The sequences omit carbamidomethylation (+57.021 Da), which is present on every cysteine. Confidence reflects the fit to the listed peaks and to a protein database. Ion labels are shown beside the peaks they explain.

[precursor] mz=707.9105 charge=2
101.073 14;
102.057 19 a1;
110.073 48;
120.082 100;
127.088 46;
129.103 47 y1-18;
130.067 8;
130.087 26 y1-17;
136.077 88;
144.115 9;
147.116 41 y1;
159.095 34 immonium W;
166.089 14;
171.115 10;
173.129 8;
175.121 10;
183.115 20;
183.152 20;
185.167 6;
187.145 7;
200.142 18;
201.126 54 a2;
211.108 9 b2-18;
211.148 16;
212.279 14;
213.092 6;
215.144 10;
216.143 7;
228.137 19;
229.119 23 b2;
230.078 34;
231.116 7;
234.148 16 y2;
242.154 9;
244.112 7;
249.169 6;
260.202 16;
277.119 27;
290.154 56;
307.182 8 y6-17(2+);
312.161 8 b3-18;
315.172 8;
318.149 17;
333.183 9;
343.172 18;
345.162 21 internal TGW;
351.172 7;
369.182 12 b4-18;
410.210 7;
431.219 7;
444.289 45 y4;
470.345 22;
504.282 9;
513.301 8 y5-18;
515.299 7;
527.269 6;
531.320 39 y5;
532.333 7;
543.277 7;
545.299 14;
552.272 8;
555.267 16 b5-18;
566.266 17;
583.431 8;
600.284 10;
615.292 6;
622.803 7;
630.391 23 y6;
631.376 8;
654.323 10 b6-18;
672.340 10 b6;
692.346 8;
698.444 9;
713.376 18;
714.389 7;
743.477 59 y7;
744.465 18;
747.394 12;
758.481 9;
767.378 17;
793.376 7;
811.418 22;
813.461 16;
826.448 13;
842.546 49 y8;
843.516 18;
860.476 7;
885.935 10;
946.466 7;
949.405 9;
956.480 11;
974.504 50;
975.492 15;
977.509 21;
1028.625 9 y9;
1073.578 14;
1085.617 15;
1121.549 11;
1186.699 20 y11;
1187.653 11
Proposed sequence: EVTGWVLVSPLSK
Match probability: 0.99
Other candidates: none close
Formula: C66H107N15O19 | Monoisotopic mass: 1413.7868 Da | Explained intensity: 33% | Backbone bonds with an ion: 9 of 12 | Species: Homo sapiens | Observed mass: 1413.806 Da | Order not fixed by the main ion series: E1-V2, T3-G4, P10-L11

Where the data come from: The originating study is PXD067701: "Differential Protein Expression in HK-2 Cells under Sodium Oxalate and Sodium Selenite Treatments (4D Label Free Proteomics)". Species: Homo sapiens. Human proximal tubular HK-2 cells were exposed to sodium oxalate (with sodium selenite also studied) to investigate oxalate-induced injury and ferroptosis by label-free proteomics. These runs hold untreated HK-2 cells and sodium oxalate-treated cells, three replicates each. Recorded for this sample: strain: HK-2; material: cells; treatment: sodium oxalate. The digest was prepared with trypsin. The spectra come from Q Exactive, and fragmentation was by HCD.